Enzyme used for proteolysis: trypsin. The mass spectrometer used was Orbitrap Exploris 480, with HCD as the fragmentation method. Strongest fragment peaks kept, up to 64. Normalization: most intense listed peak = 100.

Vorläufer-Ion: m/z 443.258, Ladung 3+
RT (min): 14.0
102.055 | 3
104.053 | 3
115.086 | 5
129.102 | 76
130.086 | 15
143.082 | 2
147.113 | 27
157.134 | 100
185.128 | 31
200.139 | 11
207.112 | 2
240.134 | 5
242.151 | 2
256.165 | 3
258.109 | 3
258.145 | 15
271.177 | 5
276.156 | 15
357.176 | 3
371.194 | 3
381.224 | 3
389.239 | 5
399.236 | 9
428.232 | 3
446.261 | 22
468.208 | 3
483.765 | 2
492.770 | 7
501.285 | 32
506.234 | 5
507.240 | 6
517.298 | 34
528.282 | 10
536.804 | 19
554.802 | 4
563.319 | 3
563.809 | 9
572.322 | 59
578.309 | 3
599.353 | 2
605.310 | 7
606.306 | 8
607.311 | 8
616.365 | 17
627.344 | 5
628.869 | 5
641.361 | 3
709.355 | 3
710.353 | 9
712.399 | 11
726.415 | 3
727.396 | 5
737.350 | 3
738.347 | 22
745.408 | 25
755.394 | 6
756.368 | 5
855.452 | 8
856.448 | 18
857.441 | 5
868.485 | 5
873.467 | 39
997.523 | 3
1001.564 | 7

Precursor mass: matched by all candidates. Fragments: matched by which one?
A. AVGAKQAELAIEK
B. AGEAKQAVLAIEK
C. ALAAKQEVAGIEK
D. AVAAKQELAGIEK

Choice C, ALAAKQEVAGIEK.

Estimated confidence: very strong, 99%
Fragment annotation: 157.134 a2, 129.102 y1-H2O, 572.322 y11++, 873.467 y8, 517.298 y5, 501.285 y9++, 185.128 b2, 147.113 y1, 745.408 y7, 446.261 y4, 536.804 y10++, 856.448 y8-NH3, 616.365 y6, 276.156 y2, 130.086 y1-NH3, 258.145 y2-H2O, 200.139 internal-AK, 712.399 b7, 563.809 y11-NH3++, 399.236 internal-AAKQ, 855.452 y8-H2O, 492.770 y9-NH3++, 1001.564 y9, 628.869 y12++, 727.396 y7-H2O, 389.239 y3, 115.086 internal-AA-CO, 271.177 internal-AAK, 258.109 internal-QE, 102.055 imm(E), 357.176 internal-QEV, 563.319 y11-H2O++, 428.232 y8-H2O++, 256.165 b3, 371.194 internal-AGIE, 242.151 internal-AGI, 143.082 internal-AA